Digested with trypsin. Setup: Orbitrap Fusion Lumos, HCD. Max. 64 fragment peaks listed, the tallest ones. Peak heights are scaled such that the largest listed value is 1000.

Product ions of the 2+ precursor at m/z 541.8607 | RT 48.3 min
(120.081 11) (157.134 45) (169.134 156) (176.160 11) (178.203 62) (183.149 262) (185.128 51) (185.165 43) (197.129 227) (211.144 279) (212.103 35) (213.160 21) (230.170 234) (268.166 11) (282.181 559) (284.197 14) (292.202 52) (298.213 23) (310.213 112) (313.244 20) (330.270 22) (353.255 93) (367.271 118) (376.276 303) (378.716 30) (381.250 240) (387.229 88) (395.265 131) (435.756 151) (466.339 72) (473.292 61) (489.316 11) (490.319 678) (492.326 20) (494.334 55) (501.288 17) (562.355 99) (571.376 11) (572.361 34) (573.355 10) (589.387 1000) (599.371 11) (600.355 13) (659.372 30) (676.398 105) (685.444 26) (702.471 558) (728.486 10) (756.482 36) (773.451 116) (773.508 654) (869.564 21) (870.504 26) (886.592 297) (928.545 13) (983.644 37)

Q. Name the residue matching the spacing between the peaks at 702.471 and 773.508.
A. Observed 71.037, residue mass 71.037, matched to alanine (A).

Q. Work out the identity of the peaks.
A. 157.13 (int LA-CO), 169.13 (a2), 183.15 (int PL-CO), 185.13 (int LA), 185.17 (int IV-CO), 197.13 (b2), 211.14 (int PL), 213.16 (int IV), 230.17 (tag ion), 282.18 (int PLA), 284.20 (int AIV), 292.20 (b3-H2O), 298.21 (int LAI), 310.21 (b3), 353.26 (a4), 376.28 (y1), 381.25 (b4), 395.27 (int PLAI), 466.34 (a5), 473.29 (y2-NH3), 490.32 (y2), 492.33 (y7^2), 494.33 (b5), 571.38 (y3-H2O), 572.36 (y3-NH3), 589.39 (y3), 685.44 (y4-NH3), 702.47 (y4), 756.48 (y5-NH3), 773.51 (y5), 869.56 (y6-NH3), 886.59 (y6), 983.64 (y7)

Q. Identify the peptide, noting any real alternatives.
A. VPLAIVNK[TMT6plex]
Est. probability: 0.99

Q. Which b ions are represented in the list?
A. b2, b3, b4 and b5.